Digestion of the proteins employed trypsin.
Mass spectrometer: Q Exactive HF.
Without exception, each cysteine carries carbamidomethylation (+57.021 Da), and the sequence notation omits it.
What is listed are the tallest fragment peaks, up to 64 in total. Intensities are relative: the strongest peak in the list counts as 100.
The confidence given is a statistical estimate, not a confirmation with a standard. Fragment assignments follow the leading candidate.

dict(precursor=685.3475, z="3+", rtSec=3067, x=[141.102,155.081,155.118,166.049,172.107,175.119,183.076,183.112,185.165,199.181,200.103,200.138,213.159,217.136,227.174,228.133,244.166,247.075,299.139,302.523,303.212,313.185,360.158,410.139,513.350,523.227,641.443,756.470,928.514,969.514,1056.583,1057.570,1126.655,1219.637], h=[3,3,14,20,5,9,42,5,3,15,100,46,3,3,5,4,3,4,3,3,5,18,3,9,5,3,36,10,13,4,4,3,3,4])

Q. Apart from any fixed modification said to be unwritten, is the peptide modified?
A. No.

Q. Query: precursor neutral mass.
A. The calculation (m/z − 1.00728) × 3 returns 2053.021 Da.

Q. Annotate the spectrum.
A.
- y2 +RK, 303.21
- y5 +PLK, 641.44
- y6 +D, 756.47
- y8 +GD, 928.51
- y9 +Q, 1056.58
- y10 +Y, 1219.64
- b2 +AQ, 200.10
- b3 +I, 313.19
- b2-NH3, 183.08
- a2, 172.11
- int. II-CO, 199.18
- int. II, 227.17
- int. MD, 247.08
- int. IMD, 360.16
- int. MDY, 410.14

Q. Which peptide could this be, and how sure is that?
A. AQIIMDYYQGDDPLKRK
Confidence: very likely